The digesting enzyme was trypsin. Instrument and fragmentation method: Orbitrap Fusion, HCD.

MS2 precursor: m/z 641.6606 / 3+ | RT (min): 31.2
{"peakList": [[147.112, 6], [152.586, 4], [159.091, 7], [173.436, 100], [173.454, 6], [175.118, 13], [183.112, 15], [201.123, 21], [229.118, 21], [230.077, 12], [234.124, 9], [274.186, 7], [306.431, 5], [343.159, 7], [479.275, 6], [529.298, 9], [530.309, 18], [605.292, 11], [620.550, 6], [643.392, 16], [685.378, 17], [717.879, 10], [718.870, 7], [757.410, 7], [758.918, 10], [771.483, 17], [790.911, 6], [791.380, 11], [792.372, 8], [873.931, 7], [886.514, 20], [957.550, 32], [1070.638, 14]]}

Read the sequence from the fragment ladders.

The neutral mass calculated from the precursor m/z 641.6606 and charge 3+ is 1921.960 Da.

In the y series, reading runs from the C-terminus and begins at water plus a proton (19.018):
y1 175.118: +156.100 = R
y2 274.186: +99.068 = V
y4 530.309: +256.123 = perhaps Q + Q
y5 643.392: +113.083 = L/I
y6 771.483: +128.091 = K
y7 886.514: +115.031 = D
y8 957.550: +71.036 = A
y9 1070.638: +113.088 = L/I
Last y ion to MH+: 852.33 = residues left unassigned

The b-ion series, read from the N-terminus, with a start of 1.007 (one proton):
b2 229.118: +228.111 = a gap consistent with D + L/I, or E + V, or M + P
b3 343.159: +114.041 = N

b 343.159 plus y 1070.638 differs from the neutral mass plus two protons by 510.18 = residues left unassigned

Result: {228.111}N{510.18}LADKL{256.123}VR, incomplete where a mass is shown. L = Leu or Ile.

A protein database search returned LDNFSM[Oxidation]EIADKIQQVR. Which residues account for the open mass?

228.111 Da is LD, whose residues add up to 228.111.
510.18 Da is FSM[Oxidation]E, whose residues add up to 510.178.
256.123 Da is QQ, whose residues add up to 256.117.
Whole peptide: calculated 1921.957 Da, measured 1921.960.

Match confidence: firm, 99%
Peak assignments:
m/z 175.118: y1
m/z 274.186: y2
m/z 530.309: y4
m/z 643.392: y5
m/z 771.483: y6
m/z 886.514: y7
m/z 957.550: y8
m/z 479.275: y8^2
m/z 1070.638: y9
m/z 790.911: y13^2
m/z 229.118: b2
m/z 343.159: b3
m/z 201.123: a2
m/z 230.077: internal-DN